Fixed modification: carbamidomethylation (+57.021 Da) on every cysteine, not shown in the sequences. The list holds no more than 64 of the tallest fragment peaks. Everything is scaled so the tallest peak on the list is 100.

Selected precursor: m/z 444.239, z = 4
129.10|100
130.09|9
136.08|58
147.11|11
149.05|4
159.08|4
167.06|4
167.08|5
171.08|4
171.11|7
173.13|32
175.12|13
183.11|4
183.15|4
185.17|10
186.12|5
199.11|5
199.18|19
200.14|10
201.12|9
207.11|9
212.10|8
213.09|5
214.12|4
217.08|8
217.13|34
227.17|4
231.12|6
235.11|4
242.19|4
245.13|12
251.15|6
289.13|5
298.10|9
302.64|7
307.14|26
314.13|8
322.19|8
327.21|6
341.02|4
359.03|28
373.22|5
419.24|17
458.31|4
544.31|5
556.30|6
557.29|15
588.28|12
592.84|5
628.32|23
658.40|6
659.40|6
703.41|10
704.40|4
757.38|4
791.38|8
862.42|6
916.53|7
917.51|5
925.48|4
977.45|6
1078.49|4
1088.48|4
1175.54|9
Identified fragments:
  147.11 y1 +K
  307.14 y2 +C
  557.29 y4 +LH
  628.32 y5 +A
  791.38 y6 +Y
  862.42 y7 +A
  977.45 y8 +D
  1078.49 y9 +T
  1175.54 y10 +P
  588.28 y10++
  227.17 b2 +IL
  129.10 y1-H2O
  130.09 y1-NH3
  289.13 y2-H2O
  199.18 a2
  314.13 int. PTD
  322.19 int. ALH
  373.22 int. KPF
  136.08 imm. Y
Peptide: ILKPFPTDAYALHCK, 99%
Mods: only the fixed ones | Chemical formula: C83H128N20O21S | Matched intensity: 48% | Bond coverage: 10 of 14 | Organism: Echinococcus multilocularis | Order not fixed by the main ion series: K3-F5, L12-H13

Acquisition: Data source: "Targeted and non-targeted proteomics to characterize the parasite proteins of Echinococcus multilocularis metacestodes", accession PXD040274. The biological material was derived from Echinococcus multilocularis. Conditions of this sample: material: metacestode vesicle tissue; method: nanoLC C18, Q Exactive, data-dependent label-free. Digestion protease: trypsin. Fragmentation | HCD.